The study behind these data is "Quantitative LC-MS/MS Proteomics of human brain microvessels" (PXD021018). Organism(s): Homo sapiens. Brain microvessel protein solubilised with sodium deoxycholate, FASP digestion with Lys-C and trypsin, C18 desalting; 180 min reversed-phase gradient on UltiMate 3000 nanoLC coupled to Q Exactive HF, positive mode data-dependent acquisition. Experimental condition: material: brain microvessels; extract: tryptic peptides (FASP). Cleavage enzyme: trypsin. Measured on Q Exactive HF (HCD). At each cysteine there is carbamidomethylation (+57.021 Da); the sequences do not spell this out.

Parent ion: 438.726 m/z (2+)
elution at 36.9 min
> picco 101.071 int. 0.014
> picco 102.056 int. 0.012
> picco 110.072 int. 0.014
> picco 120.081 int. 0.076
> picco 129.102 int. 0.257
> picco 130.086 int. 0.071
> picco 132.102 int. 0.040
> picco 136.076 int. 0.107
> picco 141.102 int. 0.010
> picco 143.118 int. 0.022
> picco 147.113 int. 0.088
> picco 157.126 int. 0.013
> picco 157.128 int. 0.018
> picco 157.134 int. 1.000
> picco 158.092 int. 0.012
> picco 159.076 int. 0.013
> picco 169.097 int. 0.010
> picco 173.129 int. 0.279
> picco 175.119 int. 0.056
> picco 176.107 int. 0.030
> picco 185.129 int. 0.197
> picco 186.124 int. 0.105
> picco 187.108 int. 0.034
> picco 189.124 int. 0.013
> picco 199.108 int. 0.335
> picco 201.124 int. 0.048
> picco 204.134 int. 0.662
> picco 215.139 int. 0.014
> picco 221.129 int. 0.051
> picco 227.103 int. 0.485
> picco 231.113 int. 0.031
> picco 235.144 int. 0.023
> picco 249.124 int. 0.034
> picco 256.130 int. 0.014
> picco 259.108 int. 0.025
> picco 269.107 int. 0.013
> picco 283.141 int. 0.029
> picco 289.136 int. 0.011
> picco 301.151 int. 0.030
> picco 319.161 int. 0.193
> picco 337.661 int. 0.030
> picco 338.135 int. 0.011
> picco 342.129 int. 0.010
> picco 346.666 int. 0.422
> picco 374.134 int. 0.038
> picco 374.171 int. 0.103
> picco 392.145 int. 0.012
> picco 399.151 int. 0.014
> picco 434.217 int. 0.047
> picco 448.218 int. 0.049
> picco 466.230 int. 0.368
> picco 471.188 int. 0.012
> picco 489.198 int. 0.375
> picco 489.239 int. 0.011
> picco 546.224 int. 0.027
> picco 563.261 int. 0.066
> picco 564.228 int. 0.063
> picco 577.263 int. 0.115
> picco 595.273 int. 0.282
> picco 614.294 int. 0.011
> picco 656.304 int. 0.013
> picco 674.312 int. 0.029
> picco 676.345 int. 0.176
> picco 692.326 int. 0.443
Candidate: ALPEFDGK 99%
Calculated mass: 875.4389 Da | Observed mass: 875.437 Da | Peptide ends: one end was not made by the enzyme
Fragment ions: 102.06 is immonium E | 120.08 is immonium F | 129.10 is y1-H2O | 130.09 is y1-NH3 | 147.11 is y1 | 157.13 is a2 | 185.13 is b2 | 186.12 is y2-H2O | 187.11 is y2-NH3 | 199.11 is int(PE-CO) | 204.13 is y2 | 227.10 is int(PE) | 289.14 is y5-H2O²⁺ | 301.15 is y3-H2O | 319.16 is y3 | 337.66 is y6-H2O²⁺ | 346.67 is y6²⁺ | 374.13 is int(EFD-H2O) | 374.17 is int(PEF) | 392.15 is int(EFD) | 448.22 is y4-H2O | 466.23 is y4 | 489.20 is int(PEFD) | 546.22 is int(PEFDG) | 577.26 is y5-H2O | 595.27 is y5 | 674.31 is y6-H2O | 692.33 is y6